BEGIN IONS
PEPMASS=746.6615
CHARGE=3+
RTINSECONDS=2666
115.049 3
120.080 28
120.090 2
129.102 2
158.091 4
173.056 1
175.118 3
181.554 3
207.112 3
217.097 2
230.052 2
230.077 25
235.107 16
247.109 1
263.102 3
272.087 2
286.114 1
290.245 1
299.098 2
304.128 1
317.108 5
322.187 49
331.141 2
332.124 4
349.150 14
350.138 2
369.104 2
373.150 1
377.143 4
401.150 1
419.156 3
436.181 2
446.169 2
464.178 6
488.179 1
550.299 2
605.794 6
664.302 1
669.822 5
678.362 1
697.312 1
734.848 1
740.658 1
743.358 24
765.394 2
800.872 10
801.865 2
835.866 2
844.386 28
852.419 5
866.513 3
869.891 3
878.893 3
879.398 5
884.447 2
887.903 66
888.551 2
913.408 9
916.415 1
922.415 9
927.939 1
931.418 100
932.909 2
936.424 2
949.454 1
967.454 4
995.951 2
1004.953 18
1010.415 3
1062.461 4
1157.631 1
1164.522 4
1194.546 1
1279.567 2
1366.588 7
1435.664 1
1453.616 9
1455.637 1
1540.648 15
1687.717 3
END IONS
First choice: GGDFSSSDFQSRDSSQLDFR
Confidence: 0.99
Elemental formula: C93H136N28O37
Theoretical neutral mass: 2236.9621 Da
Explained intensity: 80%
Bond coverage: 16 of 19
Observed mass: 2236.963 Da
Labelled peaks: 175.12 [y1+ +R] | 322.19 [y2+ +F] | 550.30 [y4+ +LD] | 678.36 [y5+ +Q] | 765.39 [y6+ +S] | 852.42 [y7+ +S] | 967.45 [y8+ +D] | 605.79 [y10++ +SR] | 669.82 [y11++ +Q] | 743.36 [y12++ +F] | 800.87 [y13++ +D] | 844.39 [y14++ +S] | 887.90 [y15++ +S] | 931.42 [y16++ +S] | 1004.95 [y17++ +F] | 1062.46 [y18++ +D] | 115.05 [b2+ +GG] | 230.08 [b3+ +D] | 377.14 [b4+ +F] | 464.18 [b5+ +S] | 158.09 [y1-NH3+] | 734.85 [y12-NH3++] | 835.87 [y14-NH3++] | 878.89 [y15-H2O++] | 879.40 [y15-NH3++] | 922.42 [y16-H2O++] | 995.95 [y17-H2O++] | 446.17 [b5-H2O+] | 349.15 [a4+] | 436.18 [a5+] | 740.66 [p-H2O+++] | 173.06 [int GD] | 207.11 [int FS-CO] | 217.10 [int FS-H2O] | 235.11 [int FS] | 263.10 [int DF] | 120.08 [F immonium]

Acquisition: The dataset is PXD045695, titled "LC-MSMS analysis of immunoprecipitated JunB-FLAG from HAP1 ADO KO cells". Species of origin: Homo sapiens. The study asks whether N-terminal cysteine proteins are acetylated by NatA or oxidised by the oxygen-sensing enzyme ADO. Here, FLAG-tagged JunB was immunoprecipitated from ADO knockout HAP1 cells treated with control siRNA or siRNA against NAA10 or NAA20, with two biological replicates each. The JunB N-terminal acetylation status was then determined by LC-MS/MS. Recorded for this sample: strain: HAP1; material: cells; genotype: ADO knockout, transfected with JUNB-FLAG plasmid; health: chronic myelogenous leukemia derived cell line; treatment: non-targeting control siRNA; dose: 25 nM siRNA; medium: IMDM; extract: JUNB-FLAG immunoprecipitation (Flag-Trap), Arg-C digest. Acquisition details: instrument Orbitrap Eclipse, fragmentation HCD.